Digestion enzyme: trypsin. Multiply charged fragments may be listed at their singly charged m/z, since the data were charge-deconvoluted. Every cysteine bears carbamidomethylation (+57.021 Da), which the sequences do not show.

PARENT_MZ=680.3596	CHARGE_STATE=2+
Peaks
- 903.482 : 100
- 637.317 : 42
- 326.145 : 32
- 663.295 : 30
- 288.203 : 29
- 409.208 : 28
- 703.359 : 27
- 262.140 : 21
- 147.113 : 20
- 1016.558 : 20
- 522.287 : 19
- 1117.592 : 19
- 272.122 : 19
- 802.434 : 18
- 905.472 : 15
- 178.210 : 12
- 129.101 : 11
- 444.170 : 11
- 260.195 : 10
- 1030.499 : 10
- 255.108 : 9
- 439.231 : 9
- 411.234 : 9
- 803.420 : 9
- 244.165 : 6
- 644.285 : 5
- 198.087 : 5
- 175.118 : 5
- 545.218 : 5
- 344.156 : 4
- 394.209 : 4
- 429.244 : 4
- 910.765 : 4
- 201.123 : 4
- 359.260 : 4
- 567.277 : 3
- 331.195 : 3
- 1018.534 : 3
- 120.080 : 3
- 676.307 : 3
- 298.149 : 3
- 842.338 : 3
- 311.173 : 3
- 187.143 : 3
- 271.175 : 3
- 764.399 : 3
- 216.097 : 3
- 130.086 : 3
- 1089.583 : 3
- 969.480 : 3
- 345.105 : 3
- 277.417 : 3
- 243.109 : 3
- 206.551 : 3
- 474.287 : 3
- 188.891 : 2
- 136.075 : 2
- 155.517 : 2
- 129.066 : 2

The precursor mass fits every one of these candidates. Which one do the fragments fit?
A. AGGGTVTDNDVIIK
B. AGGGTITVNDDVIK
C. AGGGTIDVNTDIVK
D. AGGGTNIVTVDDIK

Candidate B.

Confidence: firm, 99%
Matched peaks: y1 = 147.11 | y2 = 260.20 | y3 = 359.26 | y4 = 474.29 | y6 = 703.36 | y7 = 802.43 | y8 = 903.48 | y9 = 1016.56 | y10 = 1117.59 | b2 = 129.07 | b4 = 243.11 | b5 = 344.16 | y1-H2O = 129.10 | y1-NH3 = 130.09 | b5-H2O = 326.15 | b6-H2O = 439.23 | int(GGT-H2O) = 198.09 | int(TV) = 201.12 | int(GGT) = 216.10 | int(NDD) = 345.11 | int(VNDD) = 444.17